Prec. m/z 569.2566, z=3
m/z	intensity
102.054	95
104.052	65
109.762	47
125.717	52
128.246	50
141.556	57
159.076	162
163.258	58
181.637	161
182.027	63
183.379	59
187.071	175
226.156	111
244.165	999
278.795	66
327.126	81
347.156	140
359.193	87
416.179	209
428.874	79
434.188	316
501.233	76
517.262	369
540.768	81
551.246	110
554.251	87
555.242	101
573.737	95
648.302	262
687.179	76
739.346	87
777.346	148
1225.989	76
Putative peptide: DALNSAIDEEMSADPK, fairly confident
Mods: none
Monoisotopic mass: 1704.7512 Da
Error: -1.9 ppm
Bonds covered: 7 of 15
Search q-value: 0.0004
Measured neutral mass: 1704.748 Da
Order not fixed by the main ion series: D1-A2, L3-S5, A6-E9, S12-A13, P15-K16
Peak annotations: 102.054 imm. E | 104.052 imm. M | 159.076 a2 | 187.071 b2 | 226.156 y2-18 | 244.165 y2 | 359.193 y3 | 501.233 b5 | 517.262 y5 | 554.251 b6-18 | 555.242 b6-17 | 648.302 y6 | 777.346 y7

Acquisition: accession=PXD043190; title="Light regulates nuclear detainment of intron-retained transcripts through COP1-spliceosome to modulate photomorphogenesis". Species of origin: Arabidopsis thaliana. Experimental condition: genotype: DCS2 overexpression (YFP tag); treatment: immunoprecipitation bait DCS2 (YFP tag). Proteins were subjected to digestion with trypsin. Instrument: Orbitrap Fusion, HCD.